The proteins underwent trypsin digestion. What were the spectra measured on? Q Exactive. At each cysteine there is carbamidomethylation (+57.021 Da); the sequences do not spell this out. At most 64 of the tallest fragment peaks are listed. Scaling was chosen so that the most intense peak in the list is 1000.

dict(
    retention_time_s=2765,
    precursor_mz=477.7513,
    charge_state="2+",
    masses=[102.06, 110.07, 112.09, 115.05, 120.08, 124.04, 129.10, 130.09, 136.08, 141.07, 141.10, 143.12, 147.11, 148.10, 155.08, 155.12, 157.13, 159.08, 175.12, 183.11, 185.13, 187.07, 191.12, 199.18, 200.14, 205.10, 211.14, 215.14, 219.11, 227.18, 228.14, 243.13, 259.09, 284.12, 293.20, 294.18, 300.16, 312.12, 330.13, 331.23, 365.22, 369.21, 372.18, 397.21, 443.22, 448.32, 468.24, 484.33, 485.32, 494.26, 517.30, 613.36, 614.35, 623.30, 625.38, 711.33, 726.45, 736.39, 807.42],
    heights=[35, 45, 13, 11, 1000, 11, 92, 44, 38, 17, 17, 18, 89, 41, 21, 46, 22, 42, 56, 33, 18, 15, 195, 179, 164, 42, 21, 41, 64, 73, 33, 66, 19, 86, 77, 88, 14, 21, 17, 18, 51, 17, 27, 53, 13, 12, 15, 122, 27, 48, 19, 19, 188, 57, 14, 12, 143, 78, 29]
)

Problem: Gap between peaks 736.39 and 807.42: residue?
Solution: Observed 71.03, residue mass 71.04, matched to alanine (A).

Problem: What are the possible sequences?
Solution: FAIEEAFK [very high]

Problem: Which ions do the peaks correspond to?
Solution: imm(E) 102.06 | imm(F) 120.08 | y1-H2O 129.10 | y1-NH3 130.09 | y1 147.11 | internal AI-CO 157.13 | internal AI 185.13 | a2 191.12 | internal IE-CO 215.14 | b2 219.11 | internal IE 243.13 | internal EE 259.09 | y2 294.18 | internal EEA-H2O 312.12 | internal EEA 330.13 | y3 365.22 | internal IEE 372.18 | internal AIEE 443.22 | y4 494.26 | y5 623.30 | y6 736.39 | y7 807.42

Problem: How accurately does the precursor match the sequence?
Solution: Calc. m/z 477.7502, error +2.3 ppm.

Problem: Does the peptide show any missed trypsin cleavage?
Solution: Missed cleavages: none.

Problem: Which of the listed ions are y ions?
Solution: y1, y2, y3, y4, y5, y6 and y7.